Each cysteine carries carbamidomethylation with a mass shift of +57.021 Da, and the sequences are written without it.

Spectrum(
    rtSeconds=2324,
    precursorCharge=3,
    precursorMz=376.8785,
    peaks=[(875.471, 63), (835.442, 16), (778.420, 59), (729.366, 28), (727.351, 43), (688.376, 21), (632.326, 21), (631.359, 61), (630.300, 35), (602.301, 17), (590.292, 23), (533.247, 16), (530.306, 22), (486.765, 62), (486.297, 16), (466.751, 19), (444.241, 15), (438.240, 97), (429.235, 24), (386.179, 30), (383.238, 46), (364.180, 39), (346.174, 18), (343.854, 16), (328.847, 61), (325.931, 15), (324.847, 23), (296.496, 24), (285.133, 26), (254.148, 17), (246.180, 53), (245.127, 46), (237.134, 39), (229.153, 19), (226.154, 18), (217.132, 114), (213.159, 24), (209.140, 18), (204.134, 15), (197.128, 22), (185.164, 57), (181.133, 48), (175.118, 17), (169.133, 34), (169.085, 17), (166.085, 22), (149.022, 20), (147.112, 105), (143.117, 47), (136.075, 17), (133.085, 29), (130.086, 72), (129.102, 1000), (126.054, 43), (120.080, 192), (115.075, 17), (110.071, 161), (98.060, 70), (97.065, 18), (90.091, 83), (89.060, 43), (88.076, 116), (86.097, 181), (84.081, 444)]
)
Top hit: not identified
Precursor neutral mass: 1127.614 Da

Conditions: Sample details: material: lung. The digestion used trypsin. The fragmentation method was HCD.